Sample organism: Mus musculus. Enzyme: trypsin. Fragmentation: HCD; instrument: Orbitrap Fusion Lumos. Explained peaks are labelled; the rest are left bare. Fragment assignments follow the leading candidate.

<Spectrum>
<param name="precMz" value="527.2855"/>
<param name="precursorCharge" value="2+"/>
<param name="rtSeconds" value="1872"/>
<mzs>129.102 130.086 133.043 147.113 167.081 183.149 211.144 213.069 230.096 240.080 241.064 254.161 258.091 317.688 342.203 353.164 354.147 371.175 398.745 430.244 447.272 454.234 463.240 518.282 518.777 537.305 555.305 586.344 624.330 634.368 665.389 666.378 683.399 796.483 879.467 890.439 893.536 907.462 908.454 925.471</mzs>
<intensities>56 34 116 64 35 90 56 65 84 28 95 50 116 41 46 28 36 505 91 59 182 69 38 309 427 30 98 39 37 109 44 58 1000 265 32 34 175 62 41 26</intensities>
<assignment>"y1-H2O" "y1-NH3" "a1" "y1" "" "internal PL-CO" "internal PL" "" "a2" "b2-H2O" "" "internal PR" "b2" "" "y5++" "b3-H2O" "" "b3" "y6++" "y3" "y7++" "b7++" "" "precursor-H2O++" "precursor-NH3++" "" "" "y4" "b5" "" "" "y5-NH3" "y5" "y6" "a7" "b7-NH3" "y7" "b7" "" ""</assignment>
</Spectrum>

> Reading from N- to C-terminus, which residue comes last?
The residue is lysine (K).

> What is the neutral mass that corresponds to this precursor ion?
1052.556 Da, calculated as (m/z − 1.00728) × 2.

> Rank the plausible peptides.
C[+57.0215]PLPRPWK
ID confidence: 99%

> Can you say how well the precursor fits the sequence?
Theory gives m/z 527.2868; the error is then -2.4 ppm.

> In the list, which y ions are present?
y1, y3, y4, y5, y6 and y7.

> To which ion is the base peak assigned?
m/z 683.399 corresponds to y5, i.e. the last 5 residues (PRPWK), charge 1+.

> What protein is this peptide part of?
Fructose-bisphosphate aldolase B (Aldob, Q91Y97), residues 290 to 297.